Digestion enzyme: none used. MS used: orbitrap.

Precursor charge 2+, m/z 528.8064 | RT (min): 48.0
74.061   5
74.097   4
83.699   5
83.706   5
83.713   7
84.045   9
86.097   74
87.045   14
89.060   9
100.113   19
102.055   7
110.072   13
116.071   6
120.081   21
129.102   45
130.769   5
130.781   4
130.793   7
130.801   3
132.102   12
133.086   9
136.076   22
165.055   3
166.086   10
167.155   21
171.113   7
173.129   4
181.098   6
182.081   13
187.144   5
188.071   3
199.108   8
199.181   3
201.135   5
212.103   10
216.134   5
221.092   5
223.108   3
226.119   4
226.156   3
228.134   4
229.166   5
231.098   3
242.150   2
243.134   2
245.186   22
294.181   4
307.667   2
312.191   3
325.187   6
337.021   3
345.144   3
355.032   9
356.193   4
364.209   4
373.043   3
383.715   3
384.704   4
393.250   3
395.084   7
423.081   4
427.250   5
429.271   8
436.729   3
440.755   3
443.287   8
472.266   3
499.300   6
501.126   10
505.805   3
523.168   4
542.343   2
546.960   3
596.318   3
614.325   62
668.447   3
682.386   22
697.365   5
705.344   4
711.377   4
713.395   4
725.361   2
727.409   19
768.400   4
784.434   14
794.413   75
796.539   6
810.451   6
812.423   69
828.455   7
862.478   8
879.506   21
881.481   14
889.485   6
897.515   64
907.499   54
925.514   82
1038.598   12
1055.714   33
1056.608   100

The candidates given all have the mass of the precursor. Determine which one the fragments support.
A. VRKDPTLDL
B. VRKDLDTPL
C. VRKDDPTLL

(C)

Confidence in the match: 0.98
Peak labels: 74.061 [immonium T], 86.097 [immonium L/I], 132.102 [y1+], 245.186 [y2+], 294.181 [PTL-H2O internal], 307.667 [b5++], 312.191 [PTL internal], 356.193 [b6++], 443.287 [y4+], 499.300 [b4+], 596.318 [b5-H2O+], 614.325 [b5+], 711.377 [b6+], 784.434 [a7+], 794.413 [b7-H2O+], 812.423 [b7+], 897.515 [a8+], 907.499 [b8-H2O+], 925.514 [b8+], 1056.608 [parent+]